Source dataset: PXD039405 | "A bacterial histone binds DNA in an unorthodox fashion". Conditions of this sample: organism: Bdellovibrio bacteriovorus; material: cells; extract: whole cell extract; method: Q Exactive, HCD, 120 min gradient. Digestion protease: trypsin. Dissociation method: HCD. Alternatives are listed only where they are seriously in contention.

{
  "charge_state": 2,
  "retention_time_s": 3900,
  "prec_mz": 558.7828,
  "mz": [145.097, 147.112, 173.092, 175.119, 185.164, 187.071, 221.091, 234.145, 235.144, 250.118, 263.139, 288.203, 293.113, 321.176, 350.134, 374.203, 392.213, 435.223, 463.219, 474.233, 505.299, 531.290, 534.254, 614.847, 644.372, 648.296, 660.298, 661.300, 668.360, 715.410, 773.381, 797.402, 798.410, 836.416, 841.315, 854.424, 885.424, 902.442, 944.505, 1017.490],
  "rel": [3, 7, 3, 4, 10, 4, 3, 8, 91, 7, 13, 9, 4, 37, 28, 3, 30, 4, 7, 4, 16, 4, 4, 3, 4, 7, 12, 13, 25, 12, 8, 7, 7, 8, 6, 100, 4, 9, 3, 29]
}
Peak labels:
* 147.11 = y1
* 234.15 = y2
* 321.18 = y3
* 392.21 = y4
* 505.30 = y5
* 668.36 = y6
* 797.40 = y7
* 854.42 = y8
* 1017.49 = y9
* 263.14 = b2
* 374.20 = y4-H2O
* 836.42 = y8-H2O
* 235.14 = a2
* 187.07 = internal GE
* 221.09 = internal YG
* 293.11 = internal EY
* 350.13 = internal YGE
* 435.22 = internal YLAS
* 463.22 = internal GEYL
* 798.41 = y7+i
Possible identities:
* VYGEYLASSK - 99%
Modifications: none
Explained intensity: 77%
Bonds covered: 9 of 9
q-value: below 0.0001
Precursor neutral mass: 1115.551 Da